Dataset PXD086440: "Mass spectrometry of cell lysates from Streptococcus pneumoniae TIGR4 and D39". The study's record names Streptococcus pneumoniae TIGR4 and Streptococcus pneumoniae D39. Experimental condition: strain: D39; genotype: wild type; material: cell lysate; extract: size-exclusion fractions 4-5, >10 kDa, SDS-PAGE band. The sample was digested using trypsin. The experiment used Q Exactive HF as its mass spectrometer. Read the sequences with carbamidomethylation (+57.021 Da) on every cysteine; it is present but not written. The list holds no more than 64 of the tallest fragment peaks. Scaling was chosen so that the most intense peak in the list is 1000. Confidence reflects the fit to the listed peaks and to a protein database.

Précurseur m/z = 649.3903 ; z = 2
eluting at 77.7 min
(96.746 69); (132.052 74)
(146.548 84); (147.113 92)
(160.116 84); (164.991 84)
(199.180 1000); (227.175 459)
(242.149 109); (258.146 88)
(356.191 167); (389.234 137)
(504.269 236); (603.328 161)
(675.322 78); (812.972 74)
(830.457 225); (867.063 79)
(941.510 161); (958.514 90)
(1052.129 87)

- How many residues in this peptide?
  It contains 11 residues.

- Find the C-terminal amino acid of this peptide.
  Lysine, symbol K.

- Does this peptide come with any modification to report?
  No modifications to list.

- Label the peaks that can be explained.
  {"y_1": 147.11, "y_3": 389.23, "y_4": 504.27, "y_5": 603.33, "y_7": 830.46, "y_8": 958.51, "b_2": 227.18, "y_2-H2O": 258.15, "y_8-NH3": 941.51, "a_2": 199.18, "internal LQ": 242.15, "internal LQN": 356.19}

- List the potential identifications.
  LILQNIVDLEK
Assignment confidence: 0.99

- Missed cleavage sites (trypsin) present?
  None.

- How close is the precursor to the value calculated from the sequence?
  Theoretical m/z 649.3899; mass error +0.6 ppm.

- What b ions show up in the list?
  b2.